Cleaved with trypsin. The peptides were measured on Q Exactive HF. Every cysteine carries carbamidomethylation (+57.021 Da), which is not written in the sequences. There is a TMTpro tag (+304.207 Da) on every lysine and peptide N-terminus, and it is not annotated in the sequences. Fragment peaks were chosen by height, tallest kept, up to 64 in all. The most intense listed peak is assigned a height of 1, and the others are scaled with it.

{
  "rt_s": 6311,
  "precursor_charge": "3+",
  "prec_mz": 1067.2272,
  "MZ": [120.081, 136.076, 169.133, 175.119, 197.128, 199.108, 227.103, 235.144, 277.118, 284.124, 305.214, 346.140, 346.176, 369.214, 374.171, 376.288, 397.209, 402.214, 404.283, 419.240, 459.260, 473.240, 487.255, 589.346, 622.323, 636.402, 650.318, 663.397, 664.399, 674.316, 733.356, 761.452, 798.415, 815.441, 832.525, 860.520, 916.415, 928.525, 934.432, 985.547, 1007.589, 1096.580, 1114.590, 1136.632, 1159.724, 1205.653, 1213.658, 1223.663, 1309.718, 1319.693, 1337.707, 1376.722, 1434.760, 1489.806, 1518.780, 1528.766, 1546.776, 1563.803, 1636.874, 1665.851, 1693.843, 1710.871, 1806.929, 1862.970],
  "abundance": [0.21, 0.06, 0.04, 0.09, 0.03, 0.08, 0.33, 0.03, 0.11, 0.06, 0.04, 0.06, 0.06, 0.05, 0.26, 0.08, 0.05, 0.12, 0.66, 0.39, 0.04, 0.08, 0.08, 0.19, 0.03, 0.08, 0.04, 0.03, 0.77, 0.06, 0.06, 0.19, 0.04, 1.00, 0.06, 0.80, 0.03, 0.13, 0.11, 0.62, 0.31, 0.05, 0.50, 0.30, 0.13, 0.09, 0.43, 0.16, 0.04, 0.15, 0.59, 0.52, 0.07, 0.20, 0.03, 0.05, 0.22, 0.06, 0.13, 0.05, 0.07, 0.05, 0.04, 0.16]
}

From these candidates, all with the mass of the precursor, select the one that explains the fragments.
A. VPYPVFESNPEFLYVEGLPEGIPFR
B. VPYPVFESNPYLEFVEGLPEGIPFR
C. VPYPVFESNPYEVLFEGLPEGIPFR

A, which is VPYPVFESNPEFLYVEGLPEGIPFR. Per candidate, the matched b and y ions number 23 for A, 18 for B and 17 for C.

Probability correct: 99%
Peak assignments:
120.081 imm(F)
136.076 imm(Y)
169.133 int PV-CO
175.119 y1+
197.128 int PV
199.108 int PE-CO
227.103 int PE
277.118 int FE
284.124 int PEG
305.214 cleaved tag
374.171 int PEF
376.288 a1+
397.209 int EGLP
402.214 y3-NH3+
404.283 b1+
419.240 y3+
473.240 int PVFE
487.255 int PEFL
589.346 y5+
636.402 a3+
650.318 int PEFLY
664.399 b3+
674.316 int PVFESN
733.356 int PYPVFE
761.452 b4+
798.415 y7-NH3+
815.441 y7+
832.525 a5+
860.520 b5+
928.525 y8+
985.547 y9+
1007.589 b6+
1096.580 y10-H2O+
1114.590 y10+
1136.632 b7+
1205.653 b8-H2O+
1213.658 y11+
1223.663 b8+
1309.718 a9+
1319.693 b9-H2O+
1337.707 b9+
1376.722 y12+
1434.760 b10+
1489.806 y13+
1546.776 b11-NH3+
1563.803 b11+
1636.874 y14+
1693.843 b12-NH3+
1710.871 b12+
1806.929 b13-NH3+
1862.970 y16+